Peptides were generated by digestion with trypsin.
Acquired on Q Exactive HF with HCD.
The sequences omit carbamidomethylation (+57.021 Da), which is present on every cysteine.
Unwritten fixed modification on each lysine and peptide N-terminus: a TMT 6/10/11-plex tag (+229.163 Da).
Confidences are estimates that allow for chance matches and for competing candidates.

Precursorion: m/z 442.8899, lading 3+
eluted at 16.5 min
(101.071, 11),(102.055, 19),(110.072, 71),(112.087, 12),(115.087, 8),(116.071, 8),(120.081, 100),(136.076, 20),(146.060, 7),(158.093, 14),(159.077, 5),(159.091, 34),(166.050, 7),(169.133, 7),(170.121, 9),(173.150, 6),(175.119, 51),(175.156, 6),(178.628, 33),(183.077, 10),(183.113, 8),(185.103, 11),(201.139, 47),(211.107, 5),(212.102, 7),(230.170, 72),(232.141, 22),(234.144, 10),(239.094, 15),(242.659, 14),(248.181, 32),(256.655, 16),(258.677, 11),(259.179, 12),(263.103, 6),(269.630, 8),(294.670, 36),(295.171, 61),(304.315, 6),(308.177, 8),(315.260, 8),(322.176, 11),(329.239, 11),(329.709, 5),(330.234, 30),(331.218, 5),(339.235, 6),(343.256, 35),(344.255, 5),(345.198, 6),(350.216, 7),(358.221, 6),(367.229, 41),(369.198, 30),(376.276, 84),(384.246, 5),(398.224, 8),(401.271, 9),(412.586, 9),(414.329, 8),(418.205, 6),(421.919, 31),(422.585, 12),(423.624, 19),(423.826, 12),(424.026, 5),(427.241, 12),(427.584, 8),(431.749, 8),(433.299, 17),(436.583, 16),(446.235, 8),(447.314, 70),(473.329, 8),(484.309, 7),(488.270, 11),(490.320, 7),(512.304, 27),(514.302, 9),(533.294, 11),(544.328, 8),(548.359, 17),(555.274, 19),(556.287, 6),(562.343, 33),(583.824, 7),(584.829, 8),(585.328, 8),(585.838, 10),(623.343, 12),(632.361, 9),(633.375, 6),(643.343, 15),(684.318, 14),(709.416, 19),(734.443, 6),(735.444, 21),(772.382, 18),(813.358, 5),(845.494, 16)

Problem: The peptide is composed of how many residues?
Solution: The peptide is 8 residues long.

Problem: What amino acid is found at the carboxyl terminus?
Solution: That is arginine (R).

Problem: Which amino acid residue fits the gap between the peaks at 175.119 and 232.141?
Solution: Measured gap 57.022 versus residue mass 57.021: a match to glycine (G).

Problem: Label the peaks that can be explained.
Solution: y1 +R 175.119, y2 +G 232.141, y3 +H 369.198, y3(2+) 185.103, y4 +W 555.274, y5 +E 684.318, y6 +E 813.358, b1 +H 367.229, b2 +F 514.302, b3 +E 643.343, b3(2+) 322.176, b4 +E 772.382, y1-NH3 158.093, y4-NH3(2+) 269.630, a1 339.235, E immonium 102.055, H immonium 110.072, R-NH3 immonium 112.087, F immonium 120.081, W immonium 159.091, intact tag 230.170

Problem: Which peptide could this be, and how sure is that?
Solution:
* HFEEWHGR [0.99]